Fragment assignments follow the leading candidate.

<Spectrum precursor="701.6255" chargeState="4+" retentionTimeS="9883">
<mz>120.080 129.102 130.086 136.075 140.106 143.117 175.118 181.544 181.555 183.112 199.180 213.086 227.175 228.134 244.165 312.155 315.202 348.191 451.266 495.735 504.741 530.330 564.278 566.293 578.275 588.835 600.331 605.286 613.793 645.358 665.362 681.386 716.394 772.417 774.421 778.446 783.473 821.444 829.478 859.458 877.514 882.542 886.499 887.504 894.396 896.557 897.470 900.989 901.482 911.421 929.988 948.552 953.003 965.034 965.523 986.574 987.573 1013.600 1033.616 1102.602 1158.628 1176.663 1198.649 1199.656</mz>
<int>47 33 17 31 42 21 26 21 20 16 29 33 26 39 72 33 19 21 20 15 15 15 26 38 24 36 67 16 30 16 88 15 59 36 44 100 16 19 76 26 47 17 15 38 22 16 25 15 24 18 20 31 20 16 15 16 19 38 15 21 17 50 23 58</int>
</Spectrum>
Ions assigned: y2 +PK 244.165 | y3 +A 315.202 | y7 783.473 | y8 +L 896.557 | y9 +H 1033.616 | y15^2 900.989 | y16^2 +K 965.034 | y17^3 +I 681.386 | y20^3 +SAD 772.417 | y21^3 +F 821.444 | y22^3 +N 859.458 | y23^3 +N 897.470 | b2 +IN 228.134 | y1-H2O 129.102 | y1-NH3 130.086 | K[+56.0262]AYF internal 566.293 | imm. F 120.080 | imm. Y 136.075
Suggested sequence: INNFSADIKDSK[+56.0262]AYFHLLNQIAPK, toss-up or INNFSADIK[+56.0262]DSKAYFHLLNQIAPK, long shot
Positional isomers that this scan does not fully resolve.

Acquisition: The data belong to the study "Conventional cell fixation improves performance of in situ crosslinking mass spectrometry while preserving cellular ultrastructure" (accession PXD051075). The study's record names Escherichia coli and Homo sapiens. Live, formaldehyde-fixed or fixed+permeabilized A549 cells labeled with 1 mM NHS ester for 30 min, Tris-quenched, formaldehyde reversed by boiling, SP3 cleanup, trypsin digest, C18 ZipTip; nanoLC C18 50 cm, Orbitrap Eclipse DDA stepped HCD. Experimental condition: strain: A549; material: cells; treatment: no fixation; dose: 1 mM labeling reagent; time: 30 min labeling; medium: Ham's F-12K with 10% FBS. Proteins were digested with trypsin. Fragmentation was carried out by HCD, with Orbitrap Eclipse as the instrument.